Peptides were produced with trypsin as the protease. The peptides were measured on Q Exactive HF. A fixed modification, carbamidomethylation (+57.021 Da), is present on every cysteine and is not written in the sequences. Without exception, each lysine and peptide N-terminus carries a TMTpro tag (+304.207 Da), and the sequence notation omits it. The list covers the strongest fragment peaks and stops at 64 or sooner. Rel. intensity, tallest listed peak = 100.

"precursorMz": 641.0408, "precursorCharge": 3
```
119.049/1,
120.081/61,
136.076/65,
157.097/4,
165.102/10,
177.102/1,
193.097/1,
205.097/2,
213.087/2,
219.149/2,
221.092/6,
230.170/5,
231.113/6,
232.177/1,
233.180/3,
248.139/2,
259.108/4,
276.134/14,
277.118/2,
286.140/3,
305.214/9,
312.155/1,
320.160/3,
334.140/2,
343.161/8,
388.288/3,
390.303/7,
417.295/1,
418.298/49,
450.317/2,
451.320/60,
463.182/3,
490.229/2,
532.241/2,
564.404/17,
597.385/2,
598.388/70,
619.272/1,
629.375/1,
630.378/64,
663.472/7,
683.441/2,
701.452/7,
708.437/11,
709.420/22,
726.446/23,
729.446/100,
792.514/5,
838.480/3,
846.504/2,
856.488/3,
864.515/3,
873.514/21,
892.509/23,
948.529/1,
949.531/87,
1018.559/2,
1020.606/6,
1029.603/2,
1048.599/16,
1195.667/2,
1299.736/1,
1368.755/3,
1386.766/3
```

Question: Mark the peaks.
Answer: 729.446: b4 | 949.531: b6 | 598.388: y2 | 136.076: imm. Y | 630.378: b3 | 120.081: imm. F | 451.320: y1 | 418.298: b1 | 892.509: b5 | 726.446: y3 | 709.420: y3-NH3 | 873.514: y4 | 1048.599: b7 | 276.134: int(FQ) | 708.437: y3-H2O | 305.214: intact tag | 390.303: a1 | 701.452: a4 | 221.092: int(YG) | 1020.606: a7 | 157.097: int(GV) | 320.160: int(VYG) | 864.515: a5 | 856.488: y4-NH3 | 1029.603: y6 | 1195.667: b8 | 213.087: int(PD) | 532.241: int(PDVYG) | 248.139: int(FQ-CO) | 312.155: int(PDV) | 193.097: int(YG-CO)

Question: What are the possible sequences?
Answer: LPDVYGVFQFK, probability 99%

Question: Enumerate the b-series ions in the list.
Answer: b1, b3, b4, b5, b6, b7 and b8.

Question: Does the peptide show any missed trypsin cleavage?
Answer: No.

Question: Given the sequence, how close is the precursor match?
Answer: Since the calculated m/z is 641.0408, the error works out to 0.0 ppm.

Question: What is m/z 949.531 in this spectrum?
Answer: The ion b6 accounts for m/z 949.531: the first 6 residues (LPDVYG), charge 1+.